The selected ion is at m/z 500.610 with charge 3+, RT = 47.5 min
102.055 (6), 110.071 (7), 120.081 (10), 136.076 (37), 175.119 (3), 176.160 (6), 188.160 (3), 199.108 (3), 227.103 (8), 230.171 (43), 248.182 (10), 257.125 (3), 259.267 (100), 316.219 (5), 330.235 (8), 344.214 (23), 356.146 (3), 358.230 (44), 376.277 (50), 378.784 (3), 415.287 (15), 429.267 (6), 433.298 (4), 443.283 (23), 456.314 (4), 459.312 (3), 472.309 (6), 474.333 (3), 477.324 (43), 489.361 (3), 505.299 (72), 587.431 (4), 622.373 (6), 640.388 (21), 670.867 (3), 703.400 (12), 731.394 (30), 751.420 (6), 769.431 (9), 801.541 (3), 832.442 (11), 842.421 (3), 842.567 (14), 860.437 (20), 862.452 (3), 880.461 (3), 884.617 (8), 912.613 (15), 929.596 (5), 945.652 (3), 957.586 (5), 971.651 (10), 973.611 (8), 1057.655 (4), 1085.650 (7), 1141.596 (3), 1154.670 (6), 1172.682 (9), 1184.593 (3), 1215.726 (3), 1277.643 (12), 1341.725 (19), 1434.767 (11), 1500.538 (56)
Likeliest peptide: (tmt)-QFPEEYTK(tmt)
Conf.: 0.99
Mods: a TMT 6/10/11-plex tag on the N-terminus and a TMT 6/10/11-plex tag on K8 | Chemical formula: C64[13C]8H108N12[15N]2O20 | Theoretical neutral mass: 1498.8073 Da | Protein's organism: Bacillus subtilis | Measured neutral mass: 1498.808 Da | Stretches of unproven order: P3-E4
Ions assigned:
102.055 6 imm(E)
110.071 7 n/a
120.081 10 imm(F)
136.076 37 imm(Y)
175.119 3 n/a
176.160 6 n/a
188.160 3 n/a
199.108 3 int PE-CO
227.103 8 int PE
230.171 43 cleaved tag
248.182 10 n/a
257.125 3 n/a
259.267 100 n/a
316.219 5 n/a
330.235 8 a1
344.214 23 n/a
356.146 3 int PEE
358.230 44 b1
376.277 50 y1
378.784 3 n/a
415.287 15 n/a
429.267 6 n/a
433.298 4 n/a
443.283 23 n/a
456.314 4 n/a
459.312 3 y2-H2O
472.309 6 n/a
474.333 3 n/a
477.324 43 y2
489.361 3 n/a
505.299 72 b2
587.431 4 n/a
622.373 6 y3-H2O
640.388 21 y3
670.867 3 n/a
703.400 12 a4
731.394 30 b4
751.420 6 y4-H2O
769.431 9 y4
801.541 3 n/a
832.442 11 a5
842.421 3 b5-H2O
842.567 14 n/a
860.437 20 b5
862.452 3 n/a
880.461 3 y5-H2O
884.617 8 n/a
912.613 15 n/a
929.596 5 n/a
945.652 3 n/a
957.586 5 n/a
971.651 10 n/a
973.611 8 n/a
1057.655 4 n/a
1085.650 7 n/a
1141.596 3 n/a
1154.670 6 n/a
1172.682 9 n/a
1184.593 3 n/a
1215.726 3 n/a
1277.643 12 n/a
1341.725 19 n/a
1434.767 11 n/a
1500.538 56 n/a

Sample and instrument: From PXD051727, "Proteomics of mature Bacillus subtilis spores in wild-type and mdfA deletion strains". The sample under study is from Bacillus subtilis PY79. Recorded for this sample: strain: PY79; material: mature spores; extract: high pH reversed-phase peptide fraction; fraction: 3. Peptides were generated by digestion with trypsin. The spectra were recorded on Orbitrap Fusion.